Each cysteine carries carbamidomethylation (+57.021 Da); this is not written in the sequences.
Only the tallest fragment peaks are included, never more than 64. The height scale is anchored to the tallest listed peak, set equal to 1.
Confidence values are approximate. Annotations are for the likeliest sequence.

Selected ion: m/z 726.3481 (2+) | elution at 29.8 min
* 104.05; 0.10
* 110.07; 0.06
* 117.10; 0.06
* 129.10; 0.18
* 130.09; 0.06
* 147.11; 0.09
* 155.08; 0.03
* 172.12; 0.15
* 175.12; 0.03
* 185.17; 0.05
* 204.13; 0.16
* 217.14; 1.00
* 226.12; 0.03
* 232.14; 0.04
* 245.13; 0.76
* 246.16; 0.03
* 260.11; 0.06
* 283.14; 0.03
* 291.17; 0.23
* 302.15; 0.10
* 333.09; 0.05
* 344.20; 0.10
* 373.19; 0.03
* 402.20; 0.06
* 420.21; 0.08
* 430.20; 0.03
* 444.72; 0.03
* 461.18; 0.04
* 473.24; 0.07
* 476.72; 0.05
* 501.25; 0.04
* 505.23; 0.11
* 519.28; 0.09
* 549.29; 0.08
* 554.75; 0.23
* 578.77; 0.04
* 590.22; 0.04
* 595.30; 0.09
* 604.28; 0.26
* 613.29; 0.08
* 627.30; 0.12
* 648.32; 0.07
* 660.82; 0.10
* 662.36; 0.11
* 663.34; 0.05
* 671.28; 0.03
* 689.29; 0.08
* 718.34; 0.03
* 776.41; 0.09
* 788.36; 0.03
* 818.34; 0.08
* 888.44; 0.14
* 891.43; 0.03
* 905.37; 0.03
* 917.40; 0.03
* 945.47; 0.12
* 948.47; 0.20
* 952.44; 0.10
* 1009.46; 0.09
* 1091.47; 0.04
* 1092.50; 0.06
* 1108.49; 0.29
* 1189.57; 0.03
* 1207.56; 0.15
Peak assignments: 147.11 -> y1 +K; 204.13 -> y2 +G; 291.17 -> y3 +S; 420.21 -> y4 +E; 519.28 -> y5 +V; 648.32 -> y6 +E; 776.41 -> y7 +K; 891.43 -> y8 +D; 948.47 -> y9 +G; 1108.49 -> y10 +C; 554.75 -> y10^2+; 1207.56 -> y11 +V; 604.28 -> y11^2+; 660.82 -> y12^2+ +L; 245.13 -> b2 +ML; 344.20 -> b3 +V; 129.10 -> y1-H2O; 130.09 -> y1-NH3; 402.20 -> y4-H2O; 1091.47 -> y10-NH3; 217.14 -> a2; 260.11 -> internal VC; 333.09 -> internal CGD; 373.19 -> internal LVC; 461.18 -> internal CGDK; 104.05 -> imm. M
Top hit: MLVCGDKEVESGK - near certain, 99%
Formula: C59H102N16O22S2
Precursor mass error: +1.4 ppm
Matched intensity: 65%
Cleavages seen: 12 of 12
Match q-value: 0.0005
Neutral mass: 1450.682 Da
Termini: one end was not made by the enzyme

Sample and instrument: Protein cleavage by trypsin. For these measurements the instrument was Q Exactive HF and fragmentation was done by HCD.